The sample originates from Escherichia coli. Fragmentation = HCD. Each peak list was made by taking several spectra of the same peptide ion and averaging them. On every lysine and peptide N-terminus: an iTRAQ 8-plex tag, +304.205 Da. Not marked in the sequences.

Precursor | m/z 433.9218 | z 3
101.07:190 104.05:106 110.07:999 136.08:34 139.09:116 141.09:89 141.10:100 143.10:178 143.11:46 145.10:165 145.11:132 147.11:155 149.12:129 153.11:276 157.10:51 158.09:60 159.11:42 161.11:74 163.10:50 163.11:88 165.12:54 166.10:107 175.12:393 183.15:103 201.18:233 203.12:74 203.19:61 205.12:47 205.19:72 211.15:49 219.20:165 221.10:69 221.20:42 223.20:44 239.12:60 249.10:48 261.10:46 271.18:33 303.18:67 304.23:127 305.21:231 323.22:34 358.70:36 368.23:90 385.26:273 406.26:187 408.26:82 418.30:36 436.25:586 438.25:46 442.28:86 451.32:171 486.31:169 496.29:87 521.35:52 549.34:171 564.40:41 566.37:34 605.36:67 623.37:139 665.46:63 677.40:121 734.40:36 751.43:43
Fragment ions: [(175.12, "y1"), (385.26, "y3"), (486.31, "y4"), (623.37, "y5"), (751.43, "y6"), (436.25, "b1"), (549.34, "b2"), (677.40, "b3"), (158.09, "y1-NH3"), (271.18, "y2-NH3"), (368.23, "y3-NH3"), (605.36, "y5-H2O"), (303.18, "y5-H2O^2"), (734.40, "y6-NH3"), (408.26, "a1"), (521.35, "a2"), (183.15, "int(PI-CO)"), (211.15, "int(PI)"), (221.10, "int(HT-H2O)"), (239.12, "int(HT)"), (101.07, "immonium Q"), (104.05, "immonium M"), (110.07, "immonium H"), (305.21, "cleaved tag")]
Top hit: MLQHTPIR (confident)
Chemical formula: C50[13C]7H98N17[15N]O14S
Calculated monoisotopic mass: 1298.7436 Da
Matched intensity: 53%
Cleavages seen: 6 of 7
Protein match: 7alpha-hydroxysteroid dehydrogenase (hdhA, P0AET8)
Species: Escherichia coli